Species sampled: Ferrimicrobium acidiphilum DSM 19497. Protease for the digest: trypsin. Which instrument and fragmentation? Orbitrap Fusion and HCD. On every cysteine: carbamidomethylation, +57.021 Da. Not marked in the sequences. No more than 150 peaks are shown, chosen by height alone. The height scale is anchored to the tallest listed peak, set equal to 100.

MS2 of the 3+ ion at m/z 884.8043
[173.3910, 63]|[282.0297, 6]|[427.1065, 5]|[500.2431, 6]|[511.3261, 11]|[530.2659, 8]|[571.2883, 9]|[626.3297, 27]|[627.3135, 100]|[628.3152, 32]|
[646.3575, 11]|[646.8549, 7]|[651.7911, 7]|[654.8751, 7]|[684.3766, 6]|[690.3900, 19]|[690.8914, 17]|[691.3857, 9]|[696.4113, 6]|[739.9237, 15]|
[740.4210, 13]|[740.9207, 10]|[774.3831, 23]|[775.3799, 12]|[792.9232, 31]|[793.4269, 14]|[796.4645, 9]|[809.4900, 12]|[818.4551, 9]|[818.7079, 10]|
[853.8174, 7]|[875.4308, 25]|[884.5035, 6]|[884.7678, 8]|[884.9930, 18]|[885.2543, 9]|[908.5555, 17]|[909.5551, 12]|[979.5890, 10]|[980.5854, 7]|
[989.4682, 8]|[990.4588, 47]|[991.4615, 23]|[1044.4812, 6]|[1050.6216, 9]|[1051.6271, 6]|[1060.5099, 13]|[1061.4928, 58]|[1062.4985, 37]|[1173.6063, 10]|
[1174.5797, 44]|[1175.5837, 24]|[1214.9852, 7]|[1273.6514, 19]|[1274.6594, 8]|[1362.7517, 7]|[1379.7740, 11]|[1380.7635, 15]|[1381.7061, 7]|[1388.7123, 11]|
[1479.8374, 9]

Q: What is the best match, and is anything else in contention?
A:
  LLQGVGGALVAANSGAVIADTFPPEQ(+0.98)R - fairly confident, 95%

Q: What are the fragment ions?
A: 511.3261 b5, 530.2659 y4, 627.3135 y5, 628.3152 y5 iso1, 696.4113 b8, 774.3831 y6, 775.3799 y6 iso1, 809.4900 b9, 875.4308 y7, 908.5555 b10, 909.5551 b10 iso1, 990.4588 y8, 991.4615 y8 iso1, 1061.4928 y9, 1062.4985 y9 iso1, 1174.5797 y10, 1175.5837 y10 iso1, 1273.6514 y11, 1274.6594 y11 iso1, 1362.7517 b16-17, 1379.7740 b16